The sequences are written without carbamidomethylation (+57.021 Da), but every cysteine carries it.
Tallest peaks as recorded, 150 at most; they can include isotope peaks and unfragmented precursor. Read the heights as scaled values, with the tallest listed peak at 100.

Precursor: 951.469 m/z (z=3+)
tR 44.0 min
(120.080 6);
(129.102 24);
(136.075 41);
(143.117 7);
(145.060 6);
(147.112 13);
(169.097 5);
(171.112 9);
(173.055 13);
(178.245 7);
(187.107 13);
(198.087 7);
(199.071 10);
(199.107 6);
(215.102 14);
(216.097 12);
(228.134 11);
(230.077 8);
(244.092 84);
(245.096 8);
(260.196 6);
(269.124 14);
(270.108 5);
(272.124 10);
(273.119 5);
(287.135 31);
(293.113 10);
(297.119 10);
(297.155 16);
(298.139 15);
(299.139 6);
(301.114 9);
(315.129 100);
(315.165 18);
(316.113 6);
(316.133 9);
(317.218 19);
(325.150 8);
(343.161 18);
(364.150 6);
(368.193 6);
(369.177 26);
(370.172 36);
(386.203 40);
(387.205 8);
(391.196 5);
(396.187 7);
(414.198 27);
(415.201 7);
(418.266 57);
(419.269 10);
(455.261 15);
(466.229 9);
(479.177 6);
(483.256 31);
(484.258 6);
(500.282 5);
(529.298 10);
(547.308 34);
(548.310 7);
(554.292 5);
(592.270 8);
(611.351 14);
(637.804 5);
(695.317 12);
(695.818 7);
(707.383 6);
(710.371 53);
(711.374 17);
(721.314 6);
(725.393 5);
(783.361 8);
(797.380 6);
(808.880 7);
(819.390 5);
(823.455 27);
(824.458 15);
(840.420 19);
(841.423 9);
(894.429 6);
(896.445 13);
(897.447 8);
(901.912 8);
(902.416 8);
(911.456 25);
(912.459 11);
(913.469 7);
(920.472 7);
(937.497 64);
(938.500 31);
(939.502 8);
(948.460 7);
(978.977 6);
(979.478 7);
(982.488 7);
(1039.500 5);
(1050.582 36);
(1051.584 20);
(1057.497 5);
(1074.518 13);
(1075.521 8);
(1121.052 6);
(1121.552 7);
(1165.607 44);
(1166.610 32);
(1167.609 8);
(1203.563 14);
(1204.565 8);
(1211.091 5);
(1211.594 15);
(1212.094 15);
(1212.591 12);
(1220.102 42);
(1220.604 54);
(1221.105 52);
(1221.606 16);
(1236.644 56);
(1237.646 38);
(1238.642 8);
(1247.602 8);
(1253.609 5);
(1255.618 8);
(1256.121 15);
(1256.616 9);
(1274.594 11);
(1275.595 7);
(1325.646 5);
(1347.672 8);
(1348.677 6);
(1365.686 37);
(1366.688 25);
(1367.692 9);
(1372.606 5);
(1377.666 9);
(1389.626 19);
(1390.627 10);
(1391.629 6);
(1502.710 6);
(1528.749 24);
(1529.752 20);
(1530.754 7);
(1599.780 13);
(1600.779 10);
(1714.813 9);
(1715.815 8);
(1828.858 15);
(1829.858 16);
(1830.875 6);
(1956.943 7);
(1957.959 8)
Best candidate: VDGAAPTGNIKNDAYEADINLYETGLK
Confidence: 0.99
Lower-ranked matches: none
Modifications: none
Theoretical neutral mass: 2851.3876 Da
Share of listed intensity explained: 79%
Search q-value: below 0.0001
Peak assignments: 147.112 (y1), 260.196 (y2), 317.218 (y3), 418.266 (y4), 547.308 (y5), 710.371 (y6), 823.455 (y7), 937.497 (y8), 1050.582 (y9), 1165.607 (y10), 1236.644 (y11), 1365.686 (y12), 1528.749 (y13), 1599.780 (y14), 1714.813 (y15), 1828.858 (y16), 1956.943 (y17), 978.977 (y17^2), 1121.052 (y20^2), 1220.102 (y22^2), 1255.618 (y23^2), 215.102 (b2), 272.124 (b3), 343.161 (b4), 414.198 (b5), 783.361 (b9), 896.445 (b10), 1253.609 (b13), 808.880 (b16^2), 901.912 (b18^2), 129.102 (y1-H2O), 529.298 (y5-H2O), 920.472 (y8-NH3), 1347.672 (y12-H2O), 1211.091 (y22-H2O^2), 1211.594 (y22-NH3^2), 325.150 (b4-H2O), 396.187 (b5-H2O), 187.107 (a2), 315.165 (a4), 386.203 (a5), 143.117 (int GL-CO), 145.060 (int DG-CO), 169.097 (int AP), 171.112 (int GL), 173.055 (int DG), 199.107 (int PT), 228.134 (int NI), 230.077 (int ND), 244.092 (int DGA), 273.119 (int TGN), 293.113 (int YE), 297.155 (int GAAP), 301.114 (int NDA), 315.129 (int DGAA), 316.113 (int EAD), 364.150 (int AYE), 370.172 (int PTGN), 391.196 (int NLY), 479.177 (int DAYE), 483.256 (int PTGNI), 611.351 (int PTGNIK), 136.075 (Y immonium), 245.096 (int DGA iso1), 316.133 (int DGAA iso1), 387.205 (a5 iso1), 415.201 (b5 iso1), 419.269 (y4 iso1), 484.258 (int PTGNI iso1), 548.310 (y5 iso1), 711.374 (y6 iso1), 824.458 (y7 iso1), 897.447 (b10 iso1), 902.416 (b18^2 iso1), 938.500 (y8 iso1), 939.502 (y8 iso2), 979.478 (y17^2 iso1), 1051.584 (y9 iso1), 1121.552 (y20^2 iso1), 1166.610 (y10 iso1), 1167.609 (y10 iso2), 1212.094 (y22-NH3^2 iso1), 1212.591 (y22-NH3^2 iso2), 1220.604 (y22^2 iso1), 1221.105 (y22^2 iso2), 1221.606 (y22^2 iso3), 1237.646 (y11 iso1), 1238.642 (y11 iso2), 1256.121 (y23^2 iso1), 1256.616 (y23^2 iso2), 1348.677 (y12-H2O iso1), 1366.688 (y12 iso1), 1367.692 (y12 iso2), 1529.752 (y13 iso1), 1530.754 (y13 iso2), 1600.779 (y14 iso1), 1715.815 (y15 iso1), 1829.858 (y16 iso1), 1830.875 (y16 iso2), 1957.959 (y17 iso1)

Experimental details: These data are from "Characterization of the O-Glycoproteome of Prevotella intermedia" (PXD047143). organism=Prevotella intermedia ATCC 25611 = DSM 20706. Experimental condition: strain: ATCC 25611. For digestion, trypsin was used. The peptides were measured on Orbitrap Fusion Lumos.